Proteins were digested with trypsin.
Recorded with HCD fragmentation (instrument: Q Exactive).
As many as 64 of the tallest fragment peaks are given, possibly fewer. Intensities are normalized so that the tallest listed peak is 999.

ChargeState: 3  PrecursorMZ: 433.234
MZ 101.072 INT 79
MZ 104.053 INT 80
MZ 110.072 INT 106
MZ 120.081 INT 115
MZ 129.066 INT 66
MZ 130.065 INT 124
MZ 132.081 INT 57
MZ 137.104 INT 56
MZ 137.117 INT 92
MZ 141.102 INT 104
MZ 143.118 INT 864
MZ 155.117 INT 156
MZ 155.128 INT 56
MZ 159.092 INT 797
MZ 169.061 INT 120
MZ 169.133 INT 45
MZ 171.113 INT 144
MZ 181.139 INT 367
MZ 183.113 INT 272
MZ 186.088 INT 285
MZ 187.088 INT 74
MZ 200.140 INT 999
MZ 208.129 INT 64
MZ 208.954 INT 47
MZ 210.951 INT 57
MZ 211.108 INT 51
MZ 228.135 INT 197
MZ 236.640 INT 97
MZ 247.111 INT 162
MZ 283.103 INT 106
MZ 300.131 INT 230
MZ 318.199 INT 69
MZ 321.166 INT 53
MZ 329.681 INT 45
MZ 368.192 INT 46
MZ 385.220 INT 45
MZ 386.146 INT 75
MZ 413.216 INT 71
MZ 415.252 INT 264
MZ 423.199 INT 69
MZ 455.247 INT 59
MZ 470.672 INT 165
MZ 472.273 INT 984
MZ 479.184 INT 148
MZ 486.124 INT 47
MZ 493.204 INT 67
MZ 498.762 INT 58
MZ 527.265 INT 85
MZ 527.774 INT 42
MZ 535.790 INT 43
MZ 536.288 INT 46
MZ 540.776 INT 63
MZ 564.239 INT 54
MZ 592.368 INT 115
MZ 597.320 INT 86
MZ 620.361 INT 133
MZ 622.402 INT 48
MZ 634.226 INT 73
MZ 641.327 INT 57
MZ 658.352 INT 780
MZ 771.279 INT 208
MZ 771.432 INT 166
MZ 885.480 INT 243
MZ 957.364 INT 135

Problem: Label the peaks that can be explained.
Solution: 101.072 -> imm Q | 110.072 -> imm H | 143.118 -> internal LG-CO | 159.092 -> imm W | 171.113 -> internal LG | 181.139 -> y1 | 186.088 -> internal GQ | 200.140 -> a2 | 208.129 -> y3²⁺ | 211.108 -> b2-NH3 | 228.135 -> b2 | 236.640 -> y4²⁺ | 300.131 -> internal GQN | 318.199 -> y2 | 321.166 -> y5-NH3²⁺ | 329.681 -> y5²⁺ | 385.220 -> a4 | 413.216 -> b4 | 415.252 -> y3 | 455.247 -> y4-NH3 | 472.273 -> y4 | 498.762 -> y8-NH3²⁺ | 535.790 -> y9²⁺ | 536.288 -> y9²⁺ 13C | 641.327 -> y5-NH3 | 658.352 -> y5 | 771.432 -> y6 | 885.480 -> y7

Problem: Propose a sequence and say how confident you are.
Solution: NLGQNLWGPHR[Label:13C(6)]
Confidence: high

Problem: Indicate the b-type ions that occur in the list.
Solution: b2 and b4.

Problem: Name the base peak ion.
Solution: The peak at m/z 200.140 is a2: the first 2 residues (NL), charge 1+, minus CO.

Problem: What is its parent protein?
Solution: Protein RCC2 (RCC2, Q9P258), residues 131 to 141.

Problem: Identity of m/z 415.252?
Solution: m/z 415.252 represents y3, namely the last 3 residues (PHR), charge 1+.